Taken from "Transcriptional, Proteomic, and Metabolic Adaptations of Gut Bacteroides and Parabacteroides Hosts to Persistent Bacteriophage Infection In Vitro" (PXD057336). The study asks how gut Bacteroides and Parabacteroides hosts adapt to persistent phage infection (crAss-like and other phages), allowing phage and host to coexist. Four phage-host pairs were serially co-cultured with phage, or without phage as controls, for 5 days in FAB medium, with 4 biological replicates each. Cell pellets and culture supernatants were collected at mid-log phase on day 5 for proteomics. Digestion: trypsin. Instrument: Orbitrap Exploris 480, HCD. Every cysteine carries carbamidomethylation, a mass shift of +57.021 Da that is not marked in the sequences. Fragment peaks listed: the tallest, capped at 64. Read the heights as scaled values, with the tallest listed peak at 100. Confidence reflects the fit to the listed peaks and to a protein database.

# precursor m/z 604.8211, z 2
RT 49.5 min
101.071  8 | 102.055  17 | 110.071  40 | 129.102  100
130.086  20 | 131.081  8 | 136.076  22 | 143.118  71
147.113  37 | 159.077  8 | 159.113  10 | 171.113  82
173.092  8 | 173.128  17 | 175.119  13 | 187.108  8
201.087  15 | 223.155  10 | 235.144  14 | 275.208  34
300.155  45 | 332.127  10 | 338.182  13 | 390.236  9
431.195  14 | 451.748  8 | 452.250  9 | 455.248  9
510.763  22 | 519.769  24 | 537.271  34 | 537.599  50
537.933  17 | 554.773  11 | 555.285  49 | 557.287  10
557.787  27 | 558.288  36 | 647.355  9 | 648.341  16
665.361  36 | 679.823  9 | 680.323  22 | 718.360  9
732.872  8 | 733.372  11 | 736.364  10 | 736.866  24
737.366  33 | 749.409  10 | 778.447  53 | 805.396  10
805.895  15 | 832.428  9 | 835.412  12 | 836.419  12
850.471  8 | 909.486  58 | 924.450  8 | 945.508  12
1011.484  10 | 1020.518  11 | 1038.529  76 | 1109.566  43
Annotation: 147.113 (y1 +K) | 275.208 (y2 +K) | 390.236 (y3 +D) | 665.361 (y5 +QF) | 778.447 (y6 +I) | 909.486 (y7 +M) | 455.248 (y7^2+) | 1038.529 (y8 +E) | 519.769 (y8^2+) | 1109.566 (y9 +A) | 555.285 (y9^2+) | 171.113 (b2 +VA) | 300.155 (b3 +E) | 431.195 (b4 +M) | 129.102 (y1-H2O) | 130.086 (y1-NH3) | 647.355 (y5-H2O) | 648.341 (y5-NH3) | 1020.518 (y8-H2O) | 510.763 (y8-H2O^2+) | 143.118 (a2) | 173.092 (int(AE-CO)) | 201.087 (int(AE)) | 332.127 (int(AEM)) | 101.071 (Imm-Q) | 102.055 (Imm-E)
Potential peptides:
1) VAEMIQFDKK (confidence 99%)
Mods: none | Precursor mass error: +0.5 ppm | Intensity explained: 59% | Organism: Bacteroides intestinalis | Stretches of unproven order: Q6-F7